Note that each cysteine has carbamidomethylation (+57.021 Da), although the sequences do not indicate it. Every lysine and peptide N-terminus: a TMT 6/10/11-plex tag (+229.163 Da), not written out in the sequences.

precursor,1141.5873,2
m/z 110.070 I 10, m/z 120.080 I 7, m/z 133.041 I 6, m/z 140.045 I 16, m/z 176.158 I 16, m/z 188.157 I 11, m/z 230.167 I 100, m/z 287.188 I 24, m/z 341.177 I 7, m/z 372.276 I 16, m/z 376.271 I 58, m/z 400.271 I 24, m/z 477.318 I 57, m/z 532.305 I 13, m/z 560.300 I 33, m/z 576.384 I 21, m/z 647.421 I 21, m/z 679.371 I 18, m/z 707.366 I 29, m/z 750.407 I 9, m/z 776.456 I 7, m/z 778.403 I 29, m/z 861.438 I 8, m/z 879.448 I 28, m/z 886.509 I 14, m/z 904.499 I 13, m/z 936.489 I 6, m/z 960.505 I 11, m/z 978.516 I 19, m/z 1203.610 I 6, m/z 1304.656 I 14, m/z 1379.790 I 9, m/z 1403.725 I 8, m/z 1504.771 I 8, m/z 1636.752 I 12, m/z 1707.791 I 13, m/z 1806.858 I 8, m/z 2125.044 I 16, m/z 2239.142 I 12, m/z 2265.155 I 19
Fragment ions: 120.080: immonium F, 133.041: immonium C(cam), 230.167: whole tag, 287.188: b1, 372.276: a2, 376.271: y1, 400.271: b2, 477.318: y2, 532.305: a3, 560.300: b3, 576.384: y3, 647.421: y4, 679.371: a4, 707.366: b4, 750.407: a5, 776.456: y5, 778.403: b5, 861.438: b6-H2O, 879.448: b6, 936.489: y6, 960.505: b7-H2O, 978.516: b7, 1203.610: y9, 1304.656: y10, 1403.725: y11, 1504.771: y12
Likeliest peptide: GLCFATVTD[Dehydrated]GLCEAVTK
Estimated probability: 0.85
Competing matches: nothing close
Mods: dehydration on D9 | Formula: C94[13C]8H166N22[15N]2O30S2 | Error: -11.0 ppm | Backbone bonds with an ion: 14 of 16 | Species: Nematostella vectensis | Observed mass: 2281.160 Da

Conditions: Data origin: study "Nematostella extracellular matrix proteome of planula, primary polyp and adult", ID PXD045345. organism=Nematostella vectensis. Sample conditions: material: decellularized mesoglea (extracellular matrix). The peptides result from digestion with trypsin. Instrument | Q Exactive.